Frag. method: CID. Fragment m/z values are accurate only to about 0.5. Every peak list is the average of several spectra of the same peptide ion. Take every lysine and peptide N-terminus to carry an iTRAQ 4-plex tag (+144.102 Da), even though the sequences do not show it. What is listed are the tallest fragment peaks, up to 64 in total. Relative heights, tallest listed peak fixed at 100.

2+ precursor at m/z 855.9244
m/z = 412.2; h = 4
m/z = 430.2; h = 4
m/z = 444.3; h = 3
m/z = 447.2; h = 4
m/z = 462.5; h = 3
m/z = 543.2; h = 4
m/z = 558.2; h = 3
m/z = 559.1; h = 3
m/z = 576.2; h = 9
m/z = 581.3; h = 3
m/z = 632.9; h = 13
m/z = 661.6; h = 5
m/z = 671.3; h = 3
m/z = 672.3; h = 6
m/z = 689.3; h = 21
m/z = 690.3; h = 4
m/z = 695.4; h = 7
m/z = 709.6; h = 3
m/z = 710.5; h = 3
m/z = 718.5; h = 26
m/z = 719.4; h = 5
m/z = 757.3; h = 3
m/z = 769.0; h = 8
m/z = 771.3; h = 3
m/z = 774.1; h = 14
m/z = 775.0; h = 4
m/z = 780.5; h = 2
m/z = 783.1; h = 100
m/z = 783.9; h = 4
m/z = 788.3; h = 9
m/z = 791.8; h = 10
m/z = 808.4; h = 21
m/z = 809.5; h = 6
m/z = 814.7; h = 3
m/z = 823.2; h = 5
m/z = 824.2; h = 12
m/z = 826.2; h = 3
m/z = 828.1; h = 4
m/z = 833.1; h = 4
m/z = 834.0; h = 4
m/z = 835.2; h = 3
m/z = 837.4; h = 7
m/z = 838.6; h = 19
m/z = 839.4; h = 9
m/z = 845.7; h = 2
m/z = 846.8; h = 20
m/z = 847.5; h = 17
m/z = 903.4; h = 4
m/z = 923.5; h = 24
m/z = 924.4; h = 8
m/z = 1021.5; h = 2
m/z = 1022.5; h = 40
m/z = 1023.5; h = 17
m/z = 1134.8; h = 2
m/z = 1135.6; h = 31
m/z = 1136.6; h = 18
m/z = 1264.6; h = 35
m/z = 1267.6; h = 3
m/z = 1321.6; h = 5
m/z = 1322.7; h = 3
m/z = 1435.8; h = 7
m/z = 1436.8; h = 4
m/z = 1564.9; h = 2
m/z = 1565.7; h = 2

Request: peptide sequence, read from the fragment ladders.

The precursor at m/z 855.9244 with charge 2+ has a neutral mass of 1709.834 Da.

We read the y series from the C-terminus, starting from water plus a proton (19.018):
y? 447.2: +428.2 = a gap (could be K(+144.10) + R, in either order)
y? 576.2: +129.0 = E
y? 689.3: +113.1 = L/I
y? 788.3: +99.0 = V
y? 903.4: +115.1 = D
y? 1267.6: +364.2 = unidentified residues
Whole peptide (MH+) minus the last y ion: 443.2 = a gap (could be L/I + W, after taking off the terminal +144.10, in either order)

b series (read from the N-terminus; start 1.007, a proton):
b? 444.3: +443.3 = a gap (could be L/I + W, after taking off the terminal +144.10, in either order)
b? 581.3: +137.0 = H
b? 695.4: +114.1 = N
b? 808.4: +113.0 = L/I
b? 923.5: +115.1 = D
b? 1022.5: +99.0 = V
b? 1135.6: +113.1 = L/I
b? 1264.6: +129.0 = E
b? 1321.6: +57.0 = G
b? 1435.8: +114.2 = N
b? 1564.9: +129.1 = E
MH+ less water exceeds the last b ion by 127.9, corresponding to Q

Together the steps give [443.3 Da]HNLDVLEGNEQ, with each open stretch written as its mass. Leu and Ile weigh the same, so both are written L.

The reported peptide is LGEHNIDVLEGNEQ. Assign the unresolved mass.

[iTRAQ4plex]-LGE accounts for the 443.3 gap (calc. 443.250).
Peptide mass: 1709.834 Da (calculated).

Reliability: 99%
Peak annotations: 447.2 -> y4, 576.2 -> y5, 689.3 -> y6, 788.3 -> y7, 903.4 -> y8, 1267.6 -> y11, 444.3 -> b3, 581.3 -> b4, 695.4 -> b5, 808.4 -> b6, 923.5 -> b7, 1022.5 -> b8, 1135.6 -> b9, 1264.6 -> b10, 632.9 -> b10 2+, 1321.6 -> b11, 1435.8 -> b12, 1564.9 -> b13, 783.1 -> b13 2+, 558.2 -> y5-H2O, 671.3 -> y6-H2O, 672.3 -> y6-NH3, 771.3 -> y7-NH3, 780.5 -> a6, 718.5 -> b12 2+ or y13-H2O 2+, 846.8 -> precursor-H2O 2+, 690.3 -> y6 M+1, 809.5 -> b6 M+1, 924.4 -> b7 M+1, 1023.5 -> b8 M+1, 1136.6 -> b9 M+1, 1322.7 -> b11 M+1, 1436.8 -> b12 M+1, 1565.7 -> b13 M+1